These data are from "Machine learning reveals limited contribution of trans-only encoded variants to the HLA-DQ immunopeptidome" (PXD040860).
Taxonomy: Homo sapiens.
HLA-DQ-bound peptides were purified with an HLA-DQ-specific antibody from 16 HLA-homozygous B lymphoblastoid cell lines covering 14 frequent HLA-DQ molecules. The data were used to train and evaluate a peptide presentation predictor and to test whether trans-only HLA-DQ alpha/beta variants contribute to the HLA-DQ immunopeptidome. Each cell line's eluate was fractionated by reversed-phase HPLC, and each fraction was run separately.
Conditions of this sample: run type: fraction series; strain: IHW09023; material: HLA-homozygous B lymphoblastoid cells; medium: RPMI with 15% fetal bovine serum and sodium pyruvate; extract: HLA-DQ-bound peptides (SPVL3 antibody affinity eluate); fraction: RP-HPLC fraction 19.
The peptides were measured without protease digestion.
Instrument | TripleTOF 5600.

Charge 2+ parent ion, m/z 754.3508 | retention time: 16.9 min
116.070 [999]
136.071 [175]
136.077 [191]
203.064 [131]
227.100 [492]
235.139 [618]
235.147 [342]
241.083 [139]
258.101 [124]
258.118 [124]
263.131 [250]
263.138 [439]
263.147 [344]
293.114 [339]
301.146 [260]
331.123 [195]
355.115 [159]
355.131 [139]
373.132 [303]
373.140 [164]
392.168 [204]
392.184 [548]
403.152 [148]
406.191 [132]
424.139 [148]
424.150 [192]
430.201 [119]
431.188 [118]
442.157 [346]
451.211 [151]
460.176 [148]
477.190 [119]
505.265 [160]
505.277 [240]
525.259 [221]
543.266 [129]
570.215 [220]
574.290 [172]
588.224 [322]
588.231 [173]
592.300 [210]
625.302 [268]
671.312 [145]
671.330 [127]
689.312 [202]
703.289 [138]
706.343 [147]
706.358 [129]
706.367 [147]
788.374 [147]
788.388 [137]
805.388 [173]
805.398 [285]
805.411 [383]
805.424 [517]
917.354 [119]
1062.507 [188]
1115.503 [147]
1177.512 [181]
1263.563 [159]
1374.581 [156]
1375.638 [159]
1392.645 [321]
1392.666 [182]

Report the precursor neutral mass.
From (m/z − 1.00728) × 2 we get 1506.687 Da.

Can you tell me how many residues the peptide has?
Number of residues: 13.

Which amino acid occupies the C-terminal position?
P, proline.

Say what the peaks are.
y1+ +P (116.070); y6+ (703.289); b2+ +VY (263.138); b3+ +E (392.184); b4+ +L (505.265); b5+ +S (592.300); b6+ +N (706.343); b7+ +V (805.411); b9+ +QE (1062.507); b10+ +D (1177.512); b12+ +SQ (1392.645); y2-NH3+ (227.100); b5-H2O+ (574.290); b6-NH3+ (689.312); b7-NH3+ (788.388); a2+ (235.147); internal-SNV (301.146); internal-DSQ (331.123); internal-QED (373.132); internal-YEL (406.191); imm(Y) (136.077)

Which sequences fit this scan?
{"VYELSNVQEDSQP": 0.99}